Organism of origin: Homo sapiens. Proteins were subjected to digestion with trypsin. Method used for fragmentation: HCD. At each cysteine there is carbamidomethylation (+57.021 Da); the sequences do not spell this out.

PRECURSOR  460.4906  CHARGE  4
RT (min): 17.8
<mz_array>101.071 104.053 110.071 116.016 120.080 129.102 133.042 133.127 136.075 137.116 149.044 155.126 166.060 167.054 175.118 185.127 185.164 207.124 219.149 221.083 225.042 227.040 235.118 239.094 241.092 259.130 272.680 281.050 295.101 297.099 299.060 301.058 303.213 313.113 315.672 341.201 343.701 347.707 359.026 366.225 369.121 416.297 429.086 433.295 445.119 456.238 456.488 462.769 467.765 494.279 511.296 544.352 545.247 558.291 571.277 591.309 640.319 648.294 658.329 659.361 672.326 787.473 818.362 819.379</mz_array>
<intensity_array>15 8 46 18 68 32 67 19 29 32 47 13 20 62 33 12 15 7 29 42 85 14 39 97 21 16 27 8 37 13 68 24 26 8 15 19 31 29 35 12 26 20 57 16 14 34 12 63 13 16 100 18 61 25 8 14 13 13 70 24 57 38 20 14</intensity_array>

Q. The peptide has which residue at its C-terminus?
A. Arginine (R).

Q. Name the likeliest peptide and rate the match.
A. {"VRCELCPHKDGALKR": 0.99}

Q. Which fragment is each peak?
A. imm. H (110.07), b2-17^2+ (120.08), imm. C(cam) (133.04), y1 (175.12), y5^2+ (272.68), y2 (303.21), y9^3+ (341.20), y3 (416.30), precursor-17^4+ (456.24), precursor-17^4+ 13C (456.49), y8^2+ (462.77), y9^2+ (511.30), y5 (544.35), b4 (545.25), y10^2+ (591.31), b5-18 (640.32), b10^2+ (648.29), b5 (658.33), y7 (787.47), b6 (818.36)